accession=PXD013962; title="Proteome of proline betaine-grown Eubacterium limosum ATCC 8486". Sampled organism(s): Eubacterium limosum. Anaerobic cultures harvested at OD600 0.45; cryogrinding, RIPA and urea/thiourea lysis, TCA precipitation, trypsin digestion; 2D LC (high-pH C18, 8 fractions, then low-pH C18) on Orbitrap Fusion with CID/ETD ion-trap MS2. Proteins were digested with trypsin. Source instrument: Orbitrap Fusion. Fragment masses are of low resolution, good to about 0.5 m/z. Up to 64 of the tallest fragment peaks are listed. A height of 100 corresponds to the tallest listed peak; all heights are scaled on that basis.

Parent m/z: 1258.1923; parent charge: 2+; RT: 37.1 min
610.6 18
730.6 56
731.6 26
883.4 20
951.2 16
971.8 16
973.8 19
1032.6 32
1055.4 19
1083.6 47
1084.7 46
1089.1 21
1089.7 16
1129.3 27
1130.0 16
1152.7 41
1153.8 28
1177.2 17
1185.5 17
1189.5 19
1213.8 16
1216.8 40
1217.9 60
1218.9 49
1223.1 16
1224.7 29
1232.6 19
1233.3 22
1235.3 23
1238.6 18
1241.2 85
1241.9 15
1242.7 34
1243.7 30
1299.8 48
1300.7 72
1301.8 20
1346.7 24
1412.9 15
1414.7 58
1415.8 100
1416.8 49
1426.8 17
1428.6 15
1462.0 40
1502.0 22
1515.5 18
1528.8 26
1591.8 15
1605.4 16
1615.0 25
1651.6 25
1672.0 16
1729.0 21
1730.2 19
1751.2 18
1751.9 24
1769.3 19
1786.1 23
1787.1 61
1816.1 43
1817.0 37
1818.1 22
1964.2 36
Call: AIVGVLFSGGSLDGPGGSTITQQLIK
Certainty: high
Molecular formula: C112H187N29O36; Precursor mass error: +0.3 ppm; Bonds covered: 9 of 25; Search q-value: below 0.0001; Measured neutral mass: 2514.370 Da; Order not shown by the fragments: I2-F7, S11-L12, P15-I20, T21-K26
Annotation:
ion	m/z
y6	730.6
y6 isotope	731.6
b10-H2O	883.4
b12-H2O	1083.6
b13	1216.8
y25++	1223.1
y12	1242.7
y12 isotope	1243.7
y13	1299.8
y14	1414.7
y16	1615.0
y17	1672.0
y18	1729.0
y18 isotope	1730.2
b20	1786.1
y19	1816.1
y19 isotope	1817.0